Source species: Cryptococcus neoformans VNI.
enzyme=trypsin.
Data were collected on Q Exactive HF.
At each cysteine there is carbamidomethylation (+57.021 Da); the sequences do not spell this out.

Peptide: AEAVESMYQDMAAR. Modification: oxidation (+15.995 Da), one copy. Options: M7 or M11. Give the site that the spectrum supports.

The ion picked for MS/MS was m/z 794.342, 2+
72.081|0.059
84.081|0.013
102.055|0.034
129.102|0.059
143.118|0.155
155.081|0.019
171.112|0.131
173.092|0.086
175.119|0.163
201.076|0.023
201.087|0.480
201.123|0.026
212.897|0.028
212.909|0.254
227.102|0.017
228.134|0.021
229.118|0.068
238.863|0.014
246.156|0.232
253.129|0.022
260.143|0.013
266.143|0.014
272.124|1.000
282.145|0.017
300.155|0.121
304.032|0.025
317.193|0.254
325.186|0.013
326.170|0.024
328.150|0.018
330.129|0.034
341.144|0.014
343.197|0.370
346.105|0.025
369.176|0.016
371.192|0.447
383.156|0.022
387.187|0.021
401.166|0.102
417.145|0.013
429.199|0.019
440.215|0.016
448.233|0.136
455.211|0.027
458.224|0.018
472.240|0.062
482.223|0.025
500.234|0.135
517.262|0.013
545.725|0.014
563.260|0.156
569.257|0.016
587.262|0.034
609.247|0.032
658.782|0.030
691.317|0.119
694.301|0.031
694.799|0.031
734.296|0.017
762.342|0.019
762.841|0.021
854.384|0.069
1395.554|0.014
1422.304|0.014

Localized to M7: AEAVESM[Oxidation]YQDMAAR. With the modification on M7 there is a fit to y4 at 448.233, y5 at 563.260 and y6 at 691.317; with it on M11 there is not.

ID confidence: 99%
Ion assignments: imm. V = 72.08; imm. E = 102.06; int(AV-CO) = 143.12; int(AV) = 171.11; a2 = 173.09; y1 = 175.12; b2 = 201.09; int(VE-CO) = 201.12; int(VE) = 229.12; y2 = 246.16; b3 = 272.12; int(EAV-H2O) = 282.15; int(EAV) = 300.16; y3 = 317.19; a4 = 343.20; b4 = 371.19; int(AVES) = 387.19; int(EAVE) = 429.20; y4 = 448.23; a5 = 472.24; b5-H2O = 482.22; b5 = 500.23; y5 = 563.26; b6-H2O = 569.26; b6 = 587.26; y10++ = 609.25; y11++ = 658.78; y6 = 691.32; y12++ = 694.30; y12++ iso1 = 694.80; b7 = 734.30; precursor-CH4SO++ = 762.34; precursor-CH4SO++ iso1 = 762.84; y7 = 854.38; b13-H2O = 1395.55